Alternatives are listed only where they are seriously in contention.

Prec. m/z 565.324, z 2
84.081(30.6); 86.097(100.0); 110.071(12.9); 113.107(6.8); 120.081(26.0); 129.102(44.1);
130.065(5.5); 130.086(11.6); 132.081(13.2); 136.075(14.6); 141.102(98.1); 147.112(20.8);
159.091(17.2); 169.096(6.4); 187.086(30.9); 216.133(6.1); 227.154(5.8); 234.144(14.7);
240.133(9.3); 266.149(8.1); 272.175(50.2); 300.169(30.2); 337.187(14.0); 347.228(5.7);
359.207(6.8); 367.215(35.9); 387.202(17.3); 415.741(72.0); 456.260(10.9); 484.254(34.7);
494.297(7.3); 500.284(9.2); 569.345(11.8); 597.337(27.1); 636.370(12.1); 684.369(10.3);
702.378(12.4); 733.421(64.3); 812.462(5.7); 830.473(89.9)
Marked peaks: imm K-17 at 84.081, imm L/I at 86.097, imm F at 120.081, y1-18 at 129.102, y1-17 at 130.086, int PA-28 at 141.102, y1 at 147.112, imm W at 159.091, int PA at 169.096, y2-18 at 216.133, y2 at 234.144, int PAA at 240.133, int PPA at 266.149, a2 at 272.175, b2 at 300.169, int PPAA at 337.187, y3 at 347.228, y7^2 at 367.215, int PAAF at 387.202, y8^2 at 415.741, int PPAAF at 484.254, y4 at 494.297, int PAAFI at 500.284, int PPAAFI at 597.337, y6 at 636.370, y7 at 733.421, y8-18 at 812.462, y8 at 830.473
Top hit: LWPPAAFISK
Reliability: secure, 99%
Other contenders: none
Mods: none
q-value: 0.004
Protein's organism: Aedes aegypti
Stretches of unproven order: L1-W2

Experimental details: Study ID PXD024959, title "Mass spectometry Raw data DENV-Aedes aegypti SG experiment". The study's record names Aedes aegypti and Dengue virus. Digest: trypsin.